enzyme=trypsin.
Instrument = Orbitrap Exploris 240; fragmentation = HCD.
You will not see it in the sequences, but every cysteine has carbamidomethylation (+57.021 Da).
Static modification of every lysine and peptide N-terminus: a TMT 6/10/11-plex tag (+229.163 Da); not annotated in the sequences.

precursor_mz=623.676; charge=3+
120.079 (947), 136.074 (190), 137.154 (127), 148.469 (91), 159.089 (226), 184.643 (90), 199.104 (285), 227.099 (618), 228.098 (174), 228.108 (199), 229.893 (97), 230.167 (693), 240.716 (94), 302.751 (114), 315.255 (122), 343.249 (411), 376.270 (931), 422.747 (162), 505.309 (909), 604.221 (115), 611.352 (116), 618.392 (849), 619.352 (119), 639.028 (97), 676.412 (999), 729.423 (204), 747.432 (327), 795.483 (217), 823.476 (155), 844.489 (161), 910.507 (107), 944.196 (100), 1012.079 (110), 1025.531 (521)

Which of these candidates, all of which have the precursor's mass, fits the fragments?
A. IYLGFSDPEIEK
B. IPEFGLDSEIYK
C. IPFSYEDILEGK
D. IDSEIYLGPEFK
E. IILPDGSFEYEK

A fits best. Match counts for b and y ions: 11 for A, 2 for B, 2 for C, 2 for D and 3 for E.

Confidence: 0.99
Fragment matches: 376.27: y1; 505.31: y2; 618.39: y3; 747.43: y4; 844.49: y5; 422.75: y5^2; 343.25: b1; 676.41: b4; 823.48: b5; 910.51: b6; 1025.53: b7; 729.42: y4-H2O; 315.26: a1; 795.48: a5; 199.10: PE-CO internal; 227.10: PE internal; 120.08: imm(F); 136.07: imm(Y); 230.17: tag ion